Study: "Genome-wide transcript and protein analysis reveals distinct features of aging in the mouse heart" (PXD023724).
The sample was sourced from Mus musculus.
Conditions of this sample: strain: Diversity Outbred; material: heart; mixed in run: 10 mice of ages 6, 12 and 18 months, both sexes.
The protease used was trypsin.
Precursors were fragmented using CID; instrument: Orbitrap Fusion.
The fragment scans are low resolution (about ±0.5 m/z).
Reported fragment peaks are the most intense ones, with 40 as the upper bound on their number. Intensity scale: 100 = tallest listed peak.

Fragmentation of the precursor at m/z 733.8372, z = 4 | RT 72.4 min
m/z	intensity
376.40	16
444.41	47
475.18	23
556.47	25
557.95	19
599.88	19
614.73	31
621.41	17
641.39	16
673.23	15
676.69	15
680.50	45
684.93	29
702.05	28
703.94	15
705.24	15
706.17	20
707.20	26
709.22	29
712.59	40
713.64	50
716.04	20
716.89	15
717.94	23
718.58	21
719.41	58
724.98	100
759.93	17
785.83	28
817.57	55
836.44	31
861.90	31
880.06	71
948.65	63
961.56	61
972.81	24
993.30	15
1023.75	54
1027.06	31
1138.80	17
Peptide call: [TMT6plex]-VEYPVMYSTDPENGHM[Oxidation]FNC[Carbamidomethyl]IQR
Estimated confidence: 60%
Matched peaks:
| m/z | ion |
|---|---|
| 621.41 | b3 |
| 706.17 | y17^3 |
| 718.58 | b4 |
| 759.93 | y12^2 |
| 817.57 | b5 or y13^2 |
| 948.65 | b6 |
| 993.30 | y16^2 |